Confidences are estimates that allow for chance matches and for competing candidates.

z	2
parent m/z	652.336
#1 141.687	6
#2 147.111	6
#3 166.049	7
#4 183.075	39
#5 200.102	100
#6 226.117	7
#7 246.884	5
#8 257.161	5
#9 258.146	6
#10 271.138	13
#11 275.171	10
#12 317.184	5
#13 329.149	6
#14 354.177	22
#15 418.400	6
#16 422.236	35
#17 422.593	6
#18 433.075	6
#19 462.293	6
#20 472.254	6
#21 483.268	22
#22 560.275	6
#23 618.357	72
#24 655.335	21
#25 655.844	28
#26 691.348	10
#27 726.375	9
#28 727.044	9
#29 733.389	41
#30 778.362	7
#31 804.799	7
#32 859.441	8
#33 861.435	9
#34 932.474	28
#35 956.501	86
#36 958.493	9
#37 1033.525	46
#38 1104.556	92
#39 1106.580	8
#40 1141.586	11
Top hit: AQATAQDPVFQK
Confidence in the match: confident, 99%
Mods: none
Chemical formula: C57H90N16O19
Bond coverage: 9 of 11
Species: Homo sapiens
Measured neutral mass: 1302.657 Da
Peak assignments: 147.111 = y1, 183.075 = b2-NH3, 200.102 = b2, 257.161 = y2-H2O, 258.146 = y2-NH3, 271.138 = b3, 275.171 = y2, 354.177 = b4-H2O, 422.236 = y3, 472.254 = int. PVFQ, 618.357 = y5, 733.389 = y6, 861.435 = y7, 932.474 = y8, 1033.525 = y9, 1104.556 = y10

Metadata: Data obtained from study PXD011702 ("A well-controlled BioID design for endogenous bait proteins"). This sample is of Homo sapiens origin. The study develops a BioID proximity-labelling design for endogenous p53 in which a T2A-BirA* module is knocked into the TP53 locus and a base editor converts T2A cleavage into a p53-BirA* fusion, giving isogenic control and bait populations. Endogenous-design samples are compared with forced overexpression of p53-BirA* and parental controls by label-free quantification after doxorubicin treatment, in biological triplicate. Sample details: strain: HCT116; material: cells; treatment: doxorubicin and biotin; dose: doxorubicin 1 µM; biotin 50 µM; time: 24 h; medium: McCoy's 5A with dialyzed FBS; extract: streptavidin enrichment of biotinylated proteins. enzyme=trypsin. Spectrometer: Q Exactive. Peaks come from MaxQuant's processed lists, in which most multiply charged fragments are given as 1+.